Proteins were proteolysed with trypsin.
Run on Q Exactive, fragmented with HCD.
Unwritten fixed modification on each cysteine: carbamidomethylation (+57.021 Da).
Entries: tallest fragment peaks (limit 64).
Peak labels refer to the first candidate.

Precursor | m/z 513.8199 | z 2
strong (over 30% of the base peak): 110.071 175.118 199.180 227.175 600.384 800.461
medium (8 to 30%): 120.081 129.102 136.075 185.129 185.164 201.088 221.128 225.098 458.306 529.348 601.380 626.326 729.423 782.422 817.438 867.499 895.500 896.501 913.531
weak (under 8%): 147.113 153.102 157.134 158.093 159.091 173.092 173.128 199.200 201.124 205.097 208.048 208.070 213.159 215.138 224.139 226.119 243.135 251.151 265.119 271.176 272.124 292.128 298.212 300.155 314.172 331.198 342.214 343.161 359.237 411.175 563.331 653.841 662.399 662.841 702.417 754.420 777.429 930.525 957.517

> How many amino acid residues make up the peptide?
10 amino acid residues.

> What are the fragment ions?
157.134	int. LA-CO
158.093	y1-NH3
173.092	int. AE-CO
175.118	y1
185.129	int. LA
199.180	a2
201.088	int. AE
227.175	b2
271.176	y2-NH3
272.124	int. AEA
298.212	b3
314.172	int. LAE
342.214	y3-NH3
343.161	int. AEAA
359.237	y3
458.306	y4
529.348	y5
600.384	y6
729.423	y7
800.461	y8

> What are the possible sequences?
LLAEAAVALR
ID confidence: 99%